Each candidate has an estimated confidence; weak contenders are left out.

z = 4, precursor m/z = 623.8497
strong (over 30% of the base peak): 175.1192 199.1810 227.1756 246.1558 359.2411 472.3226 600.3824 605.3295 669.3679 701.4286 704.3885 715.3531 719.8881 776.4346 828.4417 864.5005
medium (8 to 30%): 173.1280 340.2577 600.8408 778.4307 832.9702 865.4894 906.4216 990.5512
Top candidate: ERNMALILITHDLAVVAETARR (confidence 90%)
Mods: none | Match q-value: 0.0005 | Protein: ABC-type dipeptide transporter (dppD, Q88PH1) | Taxon: Pseudomonas putida | Residues whose order the peaks leave open: E1-L6, D12-R21
Fragment annotation:
175.12  y_1
340.26  internal-LIL
600.84  y_11^2
669.37  y_12^2
715.35  b_6
719.89  y_13^2
776.43  y_14^2
828.44  b_7
832.97  y_15^2

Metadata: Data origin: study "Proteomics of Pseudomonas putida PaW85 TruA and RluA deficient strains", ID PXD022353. The sample originates from Pseudomonas putida KT2440. Recorded for this sample: strain: PaW85 (KT2440 isogenic); material: whole cells; genotype: rluA deletion; medium: M9 glucose + casamino acids; time: mid-log phase. The digesting enzyme was trypsin. Instrument for these spectra: LTQ Orbitrap XL.